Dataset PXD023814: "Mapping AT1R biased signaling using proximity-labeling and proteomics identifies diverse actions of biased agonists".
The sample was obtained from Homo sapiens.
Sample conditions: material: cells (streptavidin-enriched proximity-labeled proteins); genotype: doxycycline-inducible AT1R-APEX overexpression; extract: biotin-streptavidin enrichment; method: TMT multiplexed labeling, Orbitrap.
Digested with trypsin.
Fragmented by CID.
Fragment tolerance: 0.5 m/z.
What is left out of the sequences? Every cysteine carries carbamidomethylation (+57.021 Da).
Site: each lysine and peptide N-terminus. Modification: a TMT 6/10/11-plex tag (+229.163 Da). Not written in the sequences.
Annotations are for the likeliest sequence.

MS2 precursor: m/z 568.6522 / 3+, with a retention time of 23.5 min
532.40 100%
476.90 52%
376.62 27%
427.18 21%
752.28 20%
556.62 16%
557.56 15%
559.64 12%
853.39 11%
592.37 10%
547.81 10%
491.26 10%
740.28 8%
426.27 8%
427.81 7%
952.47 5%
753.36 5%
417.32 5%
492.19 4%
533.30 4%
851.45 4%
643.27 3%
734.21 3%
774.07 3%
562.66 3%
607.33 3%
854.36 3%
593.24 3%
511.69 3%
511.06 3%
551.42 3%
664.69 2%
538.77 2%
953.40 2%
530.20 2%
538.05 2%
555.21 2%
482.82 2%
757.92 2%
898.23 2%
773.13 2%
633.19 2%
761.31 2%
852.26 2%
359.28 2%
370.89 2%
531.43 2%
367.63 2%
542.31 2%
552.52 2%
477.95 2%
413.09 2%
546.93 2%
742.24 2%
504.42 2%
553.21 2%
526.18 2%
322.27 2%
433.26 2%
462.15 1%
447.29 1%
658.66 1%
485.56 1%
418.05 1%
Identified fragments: y2 (491.26) | y3 (592.37) | y4 (752.28) | y4^2 (376.62) | y5 (851.45) | y5^2 (426.27) | y6^2 (482.82) | b3 (555.21) | b5 (740.28) | b6 (853.39) | b6^2 (427.18) | b7 (952.47) | b7^2 (476.90) | b8^2 (556.62) | b9^2 (607.33) | y4-H2O (734.21) | b8-H2O^2 (547.81) | y2 M+1 (492.19) | y3 M+1 (593.24) | y4 M+1 (753.36) | y5 M+1 (852.26) | b6 M+1 (854.36) | b7 M+1 (953.40)
Ranking:
1. EPVGQIVCTDK (99%)
Modifications: only the fixed ones
Intensity explained: 52%
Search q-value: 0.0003
Protein match: WD repeat and FYVE domain-containing protein 3 (WDFY3, Q8IZQ1)
Organism: Homo sapiens
Order not shown by the fragments: E1-V3, G4-Q5, D10-K11